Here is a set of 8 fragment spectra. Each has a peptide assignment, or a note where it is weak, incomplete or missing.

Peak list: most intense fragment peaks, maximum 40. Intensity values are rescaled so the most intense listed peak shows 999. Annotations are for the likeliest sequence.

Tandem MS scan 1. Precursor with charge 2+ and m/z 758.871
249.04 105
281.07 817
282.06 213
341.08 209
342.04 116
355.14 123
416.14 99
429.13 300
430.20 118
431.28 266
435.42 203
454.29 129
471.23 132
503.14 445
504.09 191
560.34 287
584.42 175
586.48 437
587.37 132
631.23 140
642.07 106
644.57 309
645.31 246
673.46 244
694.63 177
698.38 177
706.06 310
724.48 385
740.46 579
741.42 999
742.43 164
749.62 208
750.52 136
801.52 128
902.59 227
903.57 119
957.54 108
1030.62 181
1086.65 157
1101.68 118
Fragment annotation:
- 431.28: y3
- 560.34: y4
- 673.46: y5
- 801.52: y6
- 902.59: y7
- 1030.62: y8
- 1101.68: y9
- 416.14: b4
- 957.54: b9
- 1086.65: b10
- 698.38: b7-H2O
- 903.57: y7 isotope
Peptide call: GQQ[Deamidated]TAQTQLEQQR
Posterior probability: 0.55
Other possibilities: GQ[Deamidated]QTAQTQLEQQR, 0.45
The site of the modification is ambiguous.
Organism: Saccharomyces cerevisiae

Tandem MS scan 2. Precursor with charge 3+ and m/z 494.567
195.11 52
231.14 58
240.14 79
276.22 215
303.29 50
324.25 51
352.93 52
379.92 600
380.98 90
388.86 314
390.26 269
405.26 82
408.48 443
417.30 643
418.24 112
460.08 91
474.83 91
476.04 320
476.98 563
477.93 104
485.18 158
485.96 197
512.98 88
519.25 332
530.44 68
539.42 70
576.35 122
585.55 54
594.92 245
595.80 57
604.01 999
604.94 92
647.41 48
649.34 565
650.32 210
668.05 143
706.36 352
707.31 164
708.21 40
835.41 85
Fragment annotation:
- 303.29: y2
- 390.26: y3
- 519.25: y4
- 647.41: y5
- 324.25: y5++
- 388.86: y6++
- 474.83: y7++
- 539.42: y8++
- 604.01: y9++
- 668.05: y10++
- 276.22: b2
- 405.26: b3
- 706.36: b5
- 835.41: b6
- 530.44: y8-H2O++
- 594.92: y9-H2O++
- 707.31: b5 isotope
Peptide call: FKEED[Carbamidomethyl]EKESQR
Posterior probability: 0.40
Other possibilities: FKEEDE[Carbamidomethyl]KESQR, 0.25; FKEE[Carbamidomethyl]DEKESQR, 0.05
The site of the modification is ambiguous.

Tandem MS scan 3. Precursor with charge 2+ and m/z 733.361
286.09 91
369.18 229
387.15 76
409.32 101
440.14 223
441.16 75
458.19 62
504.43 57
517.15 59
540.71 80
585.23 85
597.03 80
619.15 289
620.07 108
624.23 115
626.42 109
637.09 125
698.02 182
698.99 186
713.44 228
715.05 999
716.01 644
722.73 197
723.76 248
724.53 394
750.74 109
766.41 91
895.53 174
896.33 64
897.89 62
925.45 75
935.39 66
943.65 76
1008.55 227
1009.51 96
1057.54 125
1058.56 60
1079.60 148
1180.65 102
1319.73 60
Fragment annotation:
- 409.32: y3
- 766.41: y6
- 895.53: y7
- 1008.55: y8
- 1079.60: y9
- 1180.65: y10
- 626.42: y11++
- 286.09: b3
- 387.15: b4
- 458.19: b5
- 1057.54: b10
- 1319.73: b12
- 369.18: b4-H2O
- 440.14: b5-H2O
- 925.45: b9-NH3
- 724.53: p-H2O++
- 441.16: b5-H2O isotope
- 896.33: y7 isotope
- 1009.51: y8 isotope
- 1058.56: b10 isotope
Peptide call: [Formyl]-SVATAIENKDFDK
Posterior probability: 0.60
Other possibilities: S[Formyl]VATAIENKDFDK, 0.25
The site of the modification is ambiguous.
Organism: Saccharomyces cerevisiae

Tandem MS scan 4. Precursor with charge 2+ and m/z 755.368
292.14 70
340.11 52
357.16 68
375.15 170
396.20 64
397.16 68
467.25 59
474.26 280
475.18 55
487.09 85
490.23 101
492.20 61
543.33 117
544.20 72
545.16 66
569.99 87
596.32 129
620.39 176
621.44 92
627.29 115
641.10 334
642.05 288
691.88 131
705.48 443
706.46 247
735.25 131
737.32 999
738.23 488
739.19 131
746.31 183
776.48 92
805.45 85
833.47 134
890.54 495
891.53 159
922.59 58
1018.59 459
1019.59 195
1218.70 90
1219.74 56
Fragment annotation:
- 1218.70: y12
- 292.14: b3
- 474.26: y5-NH3
- 375.15: b4-H2O
- 490.23: b5-H2O
- 705.48: b7-H2O
- 746.31: p-H2O++
- 475.18: y5-NH3 isotope
- 706.46: b7-H2O isotope
- 1219.74: y12 isotope
Peptide call: YGATS[Formyl]TNPAKSASAR
Posterior probability: 0.15
Other possibilities: YGAT[Formyl]STNPAKSASAR, 0.10
The site of the modification is ambiguous.

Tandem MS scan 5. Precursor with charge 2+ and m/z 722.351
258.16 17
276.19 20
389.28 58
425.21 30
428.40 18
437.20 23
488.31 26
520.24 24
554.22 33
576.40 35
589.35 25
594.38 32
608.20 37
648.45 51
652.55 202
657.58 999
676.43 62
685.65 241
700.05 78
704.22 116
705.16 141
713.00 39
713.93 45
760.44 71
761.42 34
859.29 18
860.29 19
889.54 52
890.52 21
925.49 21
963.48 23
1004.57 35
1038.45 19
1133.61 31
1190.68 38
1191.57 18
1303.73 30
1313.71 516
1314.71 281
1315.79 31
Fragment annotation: -
Peptide call: unknown

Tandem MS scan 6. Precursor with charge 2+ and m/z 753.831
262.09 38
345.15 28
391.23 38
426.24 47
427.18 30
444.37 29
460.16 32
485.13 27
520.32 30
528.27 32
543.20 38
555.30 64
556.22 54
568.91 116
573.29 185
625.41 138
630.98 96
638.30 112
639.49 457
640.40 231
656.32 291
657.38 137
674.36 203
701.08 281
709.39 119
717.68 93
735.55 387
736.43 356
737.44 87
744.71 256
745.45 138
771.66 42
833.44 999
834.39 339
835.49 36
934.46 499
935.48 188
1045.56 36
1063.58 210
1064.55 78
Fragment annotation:
- 262.09: y2
- 391.23: y3
- 520.32: y4
- 833.44: y7
- 934.46: y8
- 1063.58: y9
- 444.37: b4
- 573.29: b5
- 674.36: b6
- 1045.56: y9-H2O
- 630.98: y11-H2O++
- 426.24: b4-H2O
- 555.30: b5-H2O
- 656.32: b6-H2O
- 744.71: p-H2O++
- 657.38: b6-H2O isotope
- 834.39: y7 isotope
- 935.48: y8 isotope
- 1064.55: y9 isotope
Peptide call: LDSQETPS[Formyl]TEESR
Posterior probability: 0.45
Other possibilities: LDSQETPST[Formyl]EESR, 0.45
The site of the modification is ambiguous.
Organism: Saccharomyces cerevisiae

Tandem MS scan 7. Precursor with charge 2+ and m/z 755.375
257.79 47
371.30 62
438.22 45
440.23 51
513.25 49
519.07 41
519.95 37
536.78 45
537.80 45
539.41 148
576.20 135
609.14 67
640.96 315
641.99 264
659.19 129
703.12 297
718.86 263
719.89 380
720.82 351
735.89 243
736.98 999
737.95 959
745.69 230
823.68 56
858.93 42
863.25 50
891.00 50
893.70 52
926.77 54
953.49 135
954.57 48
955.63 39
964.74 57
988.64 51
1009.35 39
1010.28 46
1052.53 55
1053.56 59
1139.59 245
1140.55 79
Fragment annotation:
- 438.22: y3
- 953.49: y7
- 1052.53: y8
- 1139.59: y9
- 371.30: b4
- 440.23: b5-H2O
- 539.41: b6-H2O
- 954.57: y7 isotope
- 1140.55: y9 isotope
Peptide call: TGLVSVD[Carbamidomethyl]DDIYQK
Posterior probability: 0.15
Other possibilities: TGLVSVDDD[Carbamidomethyl]IYQK, 0.15; TGLVSVDD[Carbamidomethyl]DIYQK, 0.15
The site of the modification is ambiguous.

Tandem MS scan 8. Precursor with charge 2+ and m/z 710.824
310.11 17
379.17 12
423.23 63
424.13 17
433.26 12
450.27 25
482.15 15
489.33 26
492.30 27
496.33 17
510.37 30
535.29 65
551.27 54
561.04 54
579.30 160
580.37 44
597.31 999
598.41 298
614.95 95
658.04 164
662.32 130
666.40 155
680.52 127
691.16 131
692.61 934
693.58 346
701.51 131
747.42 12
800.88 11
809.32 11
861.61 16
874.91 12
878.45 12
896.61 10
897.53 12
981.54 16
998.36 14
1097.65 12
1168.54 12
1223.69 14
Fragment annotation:
- 510.37: y4
- 423.23: b3
- 492.30: y4-H2O
- 701.51: p-H2O++
- 424.13: b3 isotope
Peptide call: YC[Carbamidomethyl]VTGSAD[Carbamidomethyl]YSIK
Posterior probability: 0.35

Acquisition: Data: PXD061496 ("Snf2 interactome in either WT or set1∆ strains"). organism=Saccharomyces cerevisiae. Digestion protease: trypsin. The instrument was Orbitrap Fusion. MS2 resolution: low (0.5 m/z tolerance).